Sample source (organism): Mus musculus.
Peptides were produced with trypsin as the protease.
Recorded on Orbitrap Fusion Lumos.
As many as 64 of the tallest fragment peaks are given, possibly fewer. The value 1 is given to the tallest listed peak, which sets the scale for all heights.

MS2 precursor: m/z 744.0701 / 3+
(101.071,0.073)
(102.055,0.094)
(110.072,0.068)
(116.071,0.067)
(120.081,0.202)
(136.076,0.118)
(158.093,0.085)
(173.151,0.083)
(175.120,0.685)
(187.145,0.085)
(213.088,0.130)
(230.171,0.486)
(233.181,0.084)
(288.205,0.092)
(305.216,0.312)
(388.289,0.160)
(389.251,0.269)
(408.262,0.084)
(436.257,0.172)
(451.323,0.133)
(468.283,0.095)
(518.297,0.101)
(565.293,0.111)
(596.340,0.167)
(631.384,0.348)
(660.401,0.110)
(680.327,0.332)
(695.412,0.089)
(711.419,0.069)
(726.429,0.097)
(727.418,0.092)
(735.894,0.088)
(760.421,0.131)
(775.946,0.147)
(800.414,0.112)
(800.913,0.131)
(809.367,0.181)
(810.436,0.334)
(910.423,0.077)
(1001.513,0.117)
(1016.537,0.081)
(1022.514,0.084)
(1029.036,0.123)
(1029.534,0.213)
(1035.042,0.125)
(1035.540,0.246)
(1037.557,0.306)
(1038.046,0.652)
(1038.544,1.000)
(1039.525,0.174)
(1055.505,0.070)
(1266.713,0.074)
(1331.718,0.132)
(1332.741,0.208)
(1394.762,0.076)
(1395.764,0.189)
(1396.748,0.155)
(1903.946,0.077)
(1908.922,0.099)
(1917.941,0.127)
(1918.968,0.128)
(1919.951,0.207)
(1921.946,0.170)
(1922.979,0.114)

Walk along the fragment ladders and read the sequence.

Given a precursor m/z of 744.0701 and a charge of 3+, the neutral mass equals 2229.188 Da.

From the C-terminus, the y series, with water plus one proton (19.018) as its origin:
y1 175.120: +156.102 = R
y2 288.205: +113.085 = L/I
y3 389.251: +101.046 = T
y4 518.297: +129.046 = E
y5 631.384: +113.087 = L/I
y6 760.421: +129.037 = E
Remaining mass between the last y ion and MH+: 1469.77 = a stretch of undetermined residues

b series from the N-terminal end, starting value H+ (1.007):
b1 436.257: +435.250 = M with the terminal +304.21
b2 565.293: +129.036 = E
b3 680.327: +115.034 = D
b4 809.367: +129.040 = E
b5 910.423: +101.056 = T

b 910.423 plus y 760.421 differs from the neutral mass plus two protons by 560.36 = a gap that may be K(+304.21) + Q (this step gives no order)

Partial sequence: (tmtpro)-MEDET(560.36 Da)ELETLR. L is written for L/I.

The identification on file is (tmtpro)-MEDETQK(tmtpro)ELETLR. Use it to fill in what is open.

Gap 560.36 -> QK(tmtpro) (560.361)
Peptide mass: 2229.181 Da (calculated).

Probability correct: 99%
Peak annotations: immonium Q at 101.071 | immonium E at 102.055 | y1-NH3+ at 158.093 | y1+ at 175.120 | y2+ at 288.205 | intact tag at 305.216 | y3+ at 389.251 | a1+ at 408.262 | b1+ at 436.257 | y4+ at 518.297 | b2+ at 565.293 | y5+ at 631.384 | b3+ at 680.327 | y9++ at 711.419 | b7++ at 735.894 | y6+ at 760.421 | y10++ at 775.946 | b8++ at 800.414 | b8++ isotope at 800.913 | b4+ at 809.367 | b5+ at 910.423